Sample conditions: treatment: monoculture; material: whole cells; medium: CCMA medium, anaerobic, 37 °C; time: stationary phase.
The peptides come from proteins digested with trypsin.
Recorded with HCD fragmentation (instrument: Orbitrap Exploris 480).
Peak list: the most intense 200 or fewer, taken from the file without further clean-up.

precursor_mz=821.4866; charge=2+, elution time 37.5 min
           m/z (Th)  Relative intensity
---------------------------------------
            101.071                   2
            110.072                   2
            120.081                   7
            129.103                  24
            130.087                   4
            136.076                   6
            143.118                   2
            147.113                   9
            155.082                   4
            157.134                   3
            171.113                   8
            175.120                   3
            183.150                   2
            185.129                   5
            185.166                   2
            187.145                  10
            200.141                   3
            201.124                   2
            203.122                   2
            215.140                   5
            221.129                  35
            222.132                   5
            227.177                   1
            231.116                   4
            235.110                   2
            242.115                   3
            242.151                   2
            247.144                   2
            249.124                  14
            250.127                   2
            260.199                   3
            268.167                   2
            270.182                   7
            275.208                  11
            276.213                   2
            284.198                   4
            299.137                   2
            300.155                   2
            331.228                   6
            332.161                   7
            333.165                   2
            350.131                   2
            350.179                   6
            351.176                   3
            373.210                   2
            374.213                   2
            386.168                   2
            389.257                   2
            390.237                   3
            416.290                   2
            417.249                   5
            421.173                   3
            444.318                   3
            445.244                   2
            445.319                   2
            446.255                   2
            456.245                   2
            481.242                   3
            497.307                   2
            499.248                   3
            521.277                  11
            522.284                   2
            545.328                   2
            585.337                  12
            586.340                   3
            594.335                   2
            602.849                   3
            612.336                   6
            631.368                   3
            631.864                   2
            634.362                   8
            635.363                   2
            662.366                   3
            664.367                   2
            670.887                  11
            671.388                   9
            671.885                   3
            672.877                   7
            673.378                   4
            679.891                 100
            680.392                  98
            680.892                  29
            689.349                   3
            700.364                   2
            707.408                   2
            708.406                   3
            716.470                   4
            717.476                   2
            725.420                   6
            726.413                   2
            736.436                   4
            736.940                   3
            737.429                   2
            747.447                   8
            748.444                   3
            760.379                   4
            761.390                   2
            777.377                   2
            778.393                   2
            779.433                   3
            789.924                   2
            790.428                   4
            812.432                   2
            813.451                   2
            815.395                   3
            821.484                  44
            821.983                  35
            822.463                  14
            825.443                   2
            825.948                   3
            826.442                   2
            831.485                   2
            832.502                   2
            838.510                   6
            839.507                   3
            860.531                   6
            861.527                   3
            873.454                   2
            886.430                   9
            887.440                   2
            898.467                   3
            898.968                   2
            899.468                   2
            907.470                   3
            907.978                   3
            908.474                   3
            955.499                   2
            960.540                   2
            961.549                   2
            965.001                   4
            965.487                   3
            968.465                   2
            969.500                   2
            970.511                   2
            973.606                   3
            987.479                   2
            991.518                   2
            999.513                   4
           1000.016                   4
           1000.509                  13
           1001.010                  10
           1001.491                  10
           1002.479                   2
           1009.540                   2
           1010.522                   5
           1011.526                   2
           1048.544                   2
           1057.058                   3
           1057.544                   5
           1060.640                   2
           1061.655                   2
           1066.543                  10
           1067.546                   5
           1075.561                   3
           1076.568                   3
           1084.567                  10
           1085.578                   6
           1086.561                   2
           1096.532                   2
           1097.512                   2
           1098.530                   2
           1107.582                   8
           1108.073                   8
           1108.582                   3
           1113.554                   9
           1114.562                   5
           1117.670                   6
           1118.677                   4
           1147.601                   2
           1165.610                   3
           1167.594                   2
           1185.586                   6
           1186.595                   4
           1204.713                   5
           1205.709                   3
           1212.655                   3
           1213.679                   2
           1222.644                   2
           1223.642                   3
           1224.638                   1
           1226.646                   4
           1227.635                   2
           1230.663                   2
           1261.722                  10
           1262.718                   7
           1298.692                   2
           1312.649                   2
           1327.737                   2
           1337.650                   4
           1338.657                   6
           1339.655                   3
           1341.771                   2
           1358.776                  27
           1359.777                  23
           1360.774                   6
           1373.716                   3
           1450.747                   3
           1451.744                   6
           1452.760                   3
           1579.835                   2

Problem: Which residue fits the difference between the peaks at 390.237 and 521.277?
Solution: The interval measures 131.040 and matches methionine (M), residue mass 131.040.

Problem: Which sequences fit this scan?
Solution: LGIPGSGSLLLIMDKK, 99%

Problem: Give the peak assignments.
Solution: 147.113 = y1, 275.208 = y2, 390.237 = y3, 521.277 = y4, 634.362 = y5, 747.447 = y6, 860.531 = y7, 973.606 = y8, 1060.640 = y9, 1117.670 = y10, 602.849 = y11²⁺, 1261.722 = y12, 631.368 = y12²⁺, 1358.776 = y13, 679.891 = y13²⁺, 736.436 = y14²⁺, 171.113 = b2, 284.198 = b3, 129.103 = y1-H2O, 130.087 = y1-NH3, 373.210 = y3-NH3, 594.335 = y11-NH3²⁺, 670.887 = y13-H2O²⁺, 143.118 = a2, 821.484 = p²⁺, 242.115 = int. PGS, 268.167 = int. GIP, 299.137 = int. PGSG, 386.168 = int. PGSGS, 276.213 = y2 iso1, 522.284 = y4 iso1, 631.864 = y12²⁺ iso1, 635.363 = y5 iso1, 671.388 = y13-H2O²⁺ iso1, 671.885 = y13-H2O²⁺ iso2, 680.392 = y13²⁺ iso1, 680.892 = y13²⁺ iso2, 736.940 = y14²⁺ iso1, 748.444 = y6 iso1, 821.983 = p²⁺ iso1, 861.527 = y7 iso1, 1118.677 = y10 iso1, 1262.718 = y12 iso1, 1359.777 = y13 iso1, 1360.774 = y13 iso2
Looks chimeric with: AVVFINLADDPAIER (2+), giving 175.120 = y1, 270.182 = b3, 417.249 = b4, 585.337 = y5, 700.364 = y6, 815.395 = y7, 886.430 = y8, 999.513 = y9, 1113.554 = y10, 1226.646 = b12, 1373.716 = y12